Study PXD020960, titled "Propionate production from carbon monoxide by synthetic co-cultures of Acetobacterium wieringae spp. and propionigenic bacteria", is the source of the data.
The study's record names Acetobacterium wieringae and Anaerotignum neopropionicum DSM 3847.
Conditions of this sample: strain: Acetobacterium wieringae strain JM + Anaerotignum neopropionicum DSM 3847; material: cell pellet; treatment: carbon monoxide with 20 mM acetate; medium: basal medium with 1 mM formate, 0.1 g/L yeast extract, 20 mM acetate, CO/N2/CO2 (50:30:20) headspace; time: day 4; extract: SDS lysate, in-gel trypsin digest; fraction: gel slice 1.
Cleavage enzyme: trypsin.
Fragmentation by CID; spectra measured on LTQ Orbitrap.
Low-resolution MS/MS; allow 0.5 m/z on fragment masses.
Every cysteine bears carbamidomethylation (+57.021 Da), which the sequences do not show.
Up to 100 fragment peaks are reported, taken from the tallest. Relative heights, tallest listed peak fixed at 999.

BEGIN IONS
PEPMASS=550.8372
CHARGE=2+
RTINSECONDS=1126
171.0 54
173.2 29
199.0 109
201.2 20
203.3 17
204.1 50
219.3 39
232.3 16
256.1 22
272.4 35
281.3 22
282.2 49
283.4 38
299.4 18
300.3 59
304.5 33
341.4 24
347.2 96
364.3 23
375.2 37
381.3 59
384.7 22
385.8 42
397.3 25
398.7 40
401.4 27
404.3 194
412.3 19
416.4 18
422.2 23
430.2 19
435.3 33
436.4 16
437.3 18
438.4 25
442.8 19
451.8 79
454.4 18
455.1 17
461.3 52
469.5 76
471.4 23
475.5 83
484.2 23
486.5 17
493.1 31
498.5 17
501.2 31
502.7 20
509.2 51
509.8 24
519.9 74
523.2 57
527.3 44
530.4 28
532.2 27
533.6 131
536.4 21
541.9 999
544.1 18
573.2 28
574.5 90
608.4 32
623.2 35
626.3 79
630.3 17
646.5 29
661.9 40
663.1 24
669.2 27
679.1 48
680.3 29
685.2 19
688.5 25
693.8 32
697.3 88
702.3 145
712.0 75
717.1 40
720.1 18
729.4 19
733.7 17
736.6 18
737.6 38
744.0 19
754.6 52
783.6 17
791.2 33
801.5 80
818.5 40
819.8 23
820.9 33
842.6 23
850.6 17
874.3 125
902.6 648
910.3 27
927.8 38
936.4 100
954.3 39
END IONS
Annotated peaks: 347.2 = y3 +TVK, 404.3 = y4 +G, 475.5 = y5 +A, 574.5 = y6 +V, 702.3 = y7 +Q, 801.5 = y8 +V, 902.6 = y9 +T, 199.0 = b2 +VV, 300.3 = b3 +T, 527.3 = b5 +VQ, 626.3 = b6 +V, 697.3 = b7 +A, 754.6 = b8 +G, 282.2 = b3-H2O, 381.3 = b4-H2O, 608.4 = b6-H2O, 541.9 = precursor-H2O^2
Leading candidate: VVTVQVAGTVK
Conf.: firm
Mods: none
Chemical formula: C49H89N13O15
Error: -0.2 ppm
Organism: Acetobacterium wieringae
Stretches of unproven order: T9-K11